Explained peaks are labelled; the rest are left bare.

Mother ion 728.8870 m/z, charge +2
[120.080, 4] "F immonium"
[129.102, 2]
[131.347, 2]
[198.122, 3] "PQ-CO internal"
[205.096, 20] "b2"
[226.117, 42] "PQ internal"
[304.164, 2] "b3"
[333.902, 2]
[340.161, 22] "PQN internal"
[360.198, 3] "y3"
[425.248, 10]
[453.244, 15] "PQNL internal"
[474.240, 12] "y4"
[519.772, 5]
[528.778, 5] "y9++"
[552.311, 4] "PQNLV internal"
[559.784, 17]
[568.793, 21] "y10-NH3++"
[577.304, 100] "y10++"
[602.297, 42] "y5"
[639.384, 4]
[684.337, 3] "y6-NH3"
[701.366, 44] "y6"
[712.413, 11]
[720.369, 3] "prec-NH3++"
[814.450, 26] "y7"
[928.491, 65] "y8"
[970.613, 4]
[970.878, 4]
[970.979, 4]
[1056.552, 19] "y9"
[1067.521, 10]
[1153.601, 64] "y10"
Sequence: FGVPQNLVQNNAR
Match confidence: almost certain
Formula: C63H101N21O19; Mass error: +0.8 ppm; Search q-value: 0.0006; Observed mass: 1455.759 Da

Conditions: This sample is of Spironucleus salmonicida origin. Conditions of this sample: extract: native anti-HA co-immunoprecipitation eluate. Proteolysis: trypsin. Instrument | Orbitrap Fusion Lumos.